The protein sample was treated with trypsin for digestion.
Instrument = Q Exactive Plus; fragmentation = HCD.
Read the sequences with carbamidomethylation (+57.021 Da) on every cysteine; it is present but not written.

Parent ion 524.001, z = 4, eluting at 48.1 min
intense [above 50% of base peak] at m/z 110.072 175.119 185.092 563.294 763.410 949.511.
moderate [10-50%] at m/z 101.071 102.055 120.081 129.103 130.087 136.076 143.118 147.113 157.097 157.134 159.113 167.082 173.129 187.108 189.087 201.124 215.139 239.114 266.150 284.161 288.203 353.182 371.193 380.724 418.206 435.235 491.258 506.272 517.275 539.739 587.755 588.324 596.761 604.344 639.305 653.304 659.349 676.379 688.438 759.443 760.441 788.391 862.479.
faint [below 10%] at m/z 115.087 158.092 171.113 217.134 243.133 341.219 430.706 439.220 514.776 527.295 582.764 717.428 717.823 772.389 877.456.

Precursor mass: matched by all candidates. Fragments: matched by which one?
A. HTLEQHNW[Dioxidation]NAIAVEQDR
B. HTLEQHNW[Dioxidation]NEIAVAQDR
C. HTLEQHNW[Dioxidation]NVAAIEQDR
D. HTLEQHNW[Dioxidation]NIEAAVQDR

D = HTLEQHNW[Dioxidation]NIEAAVQDR.

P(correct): 0.85
Peak annotations: 101.07 [imm Q], 102.06 [imm E], 110.07 [imm H], 158.09 [y1-NH3], 175.12 [y1], 239.11 [b2], 353.18 [internal-LEQ-H2O], 371.19 [internal-LEQ], 418.21 [y3], 430.71 [b7 2+], 517.28 [y4], 539.74 [b8 2+], 587.76 [b9-H2O 2+], 596.76 [b9 2+], 653.30 [b10 2+], 659.35 [y6], 717.82 [b11 2+], 788.39 [y7]